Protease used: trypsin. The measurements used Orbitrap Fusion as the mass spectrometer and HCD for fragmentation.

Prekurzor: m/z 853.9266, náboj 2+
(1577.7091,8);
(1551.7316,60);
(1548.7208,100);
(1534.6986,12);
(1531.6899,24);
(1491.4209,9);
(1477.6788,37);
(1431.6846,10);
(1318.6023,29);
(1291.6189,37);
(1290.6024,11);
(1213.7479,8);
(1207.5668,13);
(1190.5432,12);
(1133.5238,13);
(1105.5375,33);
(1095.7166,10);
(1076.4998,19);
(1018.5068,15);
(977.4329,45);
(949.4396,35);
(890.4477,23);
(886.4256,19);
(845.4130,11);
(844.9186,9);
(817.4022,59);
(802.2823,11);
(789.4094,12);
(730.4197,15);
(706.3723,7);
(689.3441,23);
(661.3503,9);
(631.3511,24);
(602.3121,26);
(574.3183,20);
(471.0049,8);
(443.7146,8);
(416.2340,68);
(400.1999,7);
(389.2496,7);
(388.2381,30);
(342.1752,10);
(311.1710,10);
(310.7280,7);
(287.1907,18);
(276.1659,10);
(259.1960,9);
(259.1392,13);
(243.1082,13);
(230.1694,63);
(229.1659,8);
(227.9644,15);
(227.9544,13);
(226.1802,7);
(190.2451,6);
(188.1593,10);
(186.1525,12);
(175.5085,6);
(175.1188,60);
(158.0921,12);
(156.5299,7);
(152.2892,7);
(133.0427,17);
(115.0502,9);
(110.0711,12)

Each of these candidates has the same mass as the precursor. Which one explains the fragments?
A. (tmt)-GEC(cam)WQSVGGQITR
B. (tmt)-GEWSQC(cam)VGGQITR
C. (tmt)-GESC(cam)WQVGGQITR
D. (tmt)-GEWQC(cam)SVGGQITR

Which one? B, (tmt)-GEWSQC(cam)VGGQITR.

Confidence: confident
Matched peaks: 115.0502 is int. GG; 133.0427 is imm(C(cam)); 158.0921 is y1-NH3; 175.1188 is y1; 230.1694 is tag ion; 243.1082 is int. GGQ; 259.1392 is y2-NH3; 259.1960 is a1; 276.1659 is y2; 287.1907 is b1; 342.1752 is int. VGGQ; 388.2381 is a2; 389.2496 is y3; 416.2340 is b2; 574.3183 is a3; 602.3121 is b3; 631.3511 is y6; 661.3503 is a4; 689.3441 is b4; 730.4197 is y7; 789.4094 is a5; 817.4022 is b5; 844.9186 is precursor-H2O²⁺; 845.4130 is precursor-NH3²⁺; 890.4477 is y8; 949.4396 is a6; 977.4329 is b6; 1018.5068 is y9; 1076.4998 is b7; 1105.5375 is y10; 1133.5238 is b8; 1190.5432 is b9; 1290.6024 is a10; 1291.6189 is y11; 1318.6023 is b10; 1431.6846 is b11